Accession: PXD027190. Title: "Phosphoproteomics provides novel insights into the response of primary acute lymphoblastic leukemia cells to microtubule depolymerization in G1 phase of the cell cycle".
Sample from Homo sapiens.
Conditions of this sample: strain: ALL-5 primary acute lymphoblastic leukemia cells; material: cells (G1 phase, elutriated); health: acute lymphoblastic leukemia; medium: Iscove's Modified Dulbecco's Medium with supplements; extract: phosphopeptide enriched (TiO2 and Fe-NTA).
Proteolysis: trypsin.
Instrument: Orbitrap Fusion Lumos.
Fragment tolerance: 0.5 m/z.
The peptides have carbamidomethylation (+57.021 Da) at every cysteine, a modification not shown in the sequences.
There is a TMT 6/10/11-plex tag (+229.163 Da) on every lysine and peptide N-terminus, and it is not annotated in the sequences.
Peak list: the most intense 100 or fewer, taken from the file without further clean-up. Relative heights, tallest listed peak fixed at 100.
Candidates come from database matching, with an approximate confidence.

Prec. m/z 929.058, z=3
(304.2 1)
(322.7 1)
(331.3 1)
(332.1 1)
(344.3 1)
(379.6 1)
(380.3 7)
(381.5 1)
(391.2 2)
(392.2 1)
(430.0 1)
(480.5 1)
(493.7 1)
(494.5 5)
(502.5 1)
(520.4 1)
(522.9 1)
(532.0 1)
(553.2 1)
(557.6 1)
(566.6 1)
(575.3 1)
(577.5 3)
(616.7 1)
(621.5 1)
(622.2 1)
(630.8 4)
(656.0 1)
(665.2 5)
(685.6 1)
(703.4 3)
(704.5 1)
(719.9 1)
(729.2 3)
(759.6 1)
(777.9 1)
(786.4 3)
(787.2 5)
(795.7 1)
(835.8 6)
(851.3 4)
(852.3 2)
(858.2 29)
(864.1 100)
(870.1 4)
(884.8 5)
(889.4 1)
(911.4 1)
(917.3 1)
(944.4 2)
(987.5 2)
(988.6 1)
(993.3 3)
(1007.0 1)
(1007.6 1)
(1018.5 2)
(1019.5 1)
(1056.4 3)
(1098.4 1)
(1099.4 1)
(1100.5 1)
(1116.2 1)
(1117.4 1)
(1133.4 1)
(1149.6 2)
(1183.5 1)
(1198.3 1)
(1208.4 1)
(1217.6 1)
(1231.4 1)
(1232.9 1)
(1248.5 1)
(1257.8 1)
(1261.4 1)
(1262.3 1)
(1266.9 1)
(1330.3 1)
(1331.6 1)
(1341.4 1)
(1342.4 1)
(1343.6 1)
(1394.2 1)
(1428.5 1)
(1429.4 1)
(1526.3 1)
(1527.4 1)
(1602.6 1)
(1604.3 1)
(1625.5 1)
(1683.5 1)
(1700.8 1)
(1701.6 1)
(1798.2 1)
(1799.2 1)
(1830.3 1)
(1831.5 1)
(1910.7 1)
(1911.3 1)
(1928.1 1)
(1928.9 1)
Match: KGDVEGSQS(+79.97)QDEGEGS(+79.97)GESER
Posterior probability: 55%
Alternative assignments: KGDVEGS(+79.97)QSQDEGEGS(+79.97)GESER 30%; KGDVEGSQS(+79.97)QDEGEGSGES(+79.97)ER 10%
From protein: Structural maintenance of chromosomes protein 3 (SMC3, Q9UQE7); Position in protein: 1059-1079; Taxon: Homo sapiens; Observed mass: 2784.152 Da
Assigned peaks (top candidate): 380.3 = b3++ | 665.2 = b9-H3PO4++ | 703.4 = y7-H3PO4+ | 704.5 = y7-H3PO4+ iso1 | 729.2 = b10-H3PO4++ | 786.4 = b11-H3PO4++ | 835.8 = b11++ | 858.2 = b4+ | 944.4 = b14-H3PO4++ | 993.3 = b14++ | 1056.4 = b16-H3PO4++